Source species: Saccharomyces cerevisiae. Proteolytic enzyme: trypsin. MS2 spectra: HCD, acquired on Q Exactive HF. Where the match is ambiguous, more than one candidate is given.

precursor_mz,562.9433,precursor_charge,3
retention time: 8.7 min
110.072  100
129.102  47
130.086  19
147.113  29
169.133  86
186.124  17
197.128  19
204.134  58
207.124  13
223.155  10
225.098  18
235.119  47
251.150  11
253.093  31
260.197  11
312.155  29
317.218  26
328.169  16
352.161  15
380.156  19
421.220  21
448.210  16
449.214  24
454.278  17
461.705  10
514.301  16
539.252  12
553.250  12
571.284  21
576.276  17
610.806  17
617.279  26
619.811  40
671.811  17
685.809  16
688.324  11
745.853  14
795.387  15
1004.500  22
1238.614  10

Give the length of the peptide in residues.
16 amino acid residues.

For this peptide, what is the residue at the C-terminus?
The residue is lysine (K).

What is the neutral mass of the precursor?
Neutral mass = 3 × (m/z − 1.00728) = 1685.808 Da.

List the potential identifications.
PVDHPHGGGNHQHIGK
Certainty: near certain
Competing matches: -

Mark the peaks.
* 110.07 = immonium H
* 169.13 = a2
* 204.13 = y2
* 129.10 = y1-H2O
* 235.12 = int(HP)
* 619.81 = y12++
* 253.09 = int(DH)
* 312.16 = b3
* 147.11 = y1
* 617.28 = b12++
* 317.22 = y3
* 449.21 = b4
* 1004.50 = y10
* 571.28 = y11++
* 421.22 = a4
* 130.09 = y1-NH3
* 197.13 = b2
* 225.10 = int(DH-CO)
* 454.28 = y4
* 186.12 = y2-H2O
* 685.81 = b13++
* 795.39 = y15++
* 352.16 = int(VDH)
* 745.85 = y14++
* 207.12 = int(HP-CO)
* 553.25 = b11++
* 251.15 = int(HI)
* 223.16 = int(HI-CO)
* 1238.61 = y12

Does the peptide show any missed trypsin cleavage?
Count: 0.

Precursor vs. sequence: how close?
Calculated m/z 562.9451 implies an error of -3.2 ppm.